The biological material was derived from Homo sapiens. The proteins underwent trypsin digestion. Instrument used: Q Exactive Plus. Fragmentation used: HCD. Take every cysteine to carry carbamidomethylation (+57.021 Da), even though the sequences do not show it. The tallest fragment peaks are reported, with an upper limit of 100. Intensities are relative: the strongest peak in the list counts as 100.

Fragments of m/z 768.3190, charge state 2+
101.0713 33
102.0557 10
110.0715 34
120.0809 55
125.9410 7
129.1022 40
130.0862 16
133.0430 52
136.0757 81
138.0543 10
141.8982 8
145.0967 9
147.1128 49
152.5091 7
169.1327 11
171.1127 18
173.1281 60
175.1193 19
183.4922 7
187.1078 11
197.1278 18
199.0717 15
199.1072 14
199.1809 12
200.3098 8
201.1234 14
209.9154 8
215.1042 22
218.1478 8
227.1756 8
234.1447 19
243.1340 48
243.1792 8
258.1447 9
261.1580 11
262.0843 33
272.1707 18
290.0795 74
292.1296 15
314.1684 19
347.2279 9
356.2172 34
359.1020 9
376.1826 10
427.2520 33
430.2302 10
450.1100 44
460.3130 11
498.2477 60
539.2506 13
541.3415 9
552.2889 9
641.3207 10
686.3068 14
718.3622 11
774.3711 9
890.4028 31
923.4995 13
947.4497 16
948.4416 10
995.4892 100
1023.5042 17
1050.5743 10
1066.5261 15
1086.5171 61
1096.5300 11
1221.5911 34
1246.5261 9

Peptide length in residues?
It has 12 residues.

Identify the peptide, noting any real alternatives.
CECPVGFFYNDK (confident, 99%)

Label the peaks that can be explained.
  102.0557 imm E
  120.0809 imm F
  129.1022 y1-H2O
  130.0862 y1-NH3
  133.0430 a1
  136.0757 imm Y
  147.1128 y1
  262.0843 a2
  290.0795 b2
  376.1826 y3
  450.1100 b3
  539.2506 y4
  686.3068 y5
  890.4028 y7
  1086.5171 y9

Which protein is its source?
Fibrillin-1 (FBN1, P35555), residues 1791 to 1802.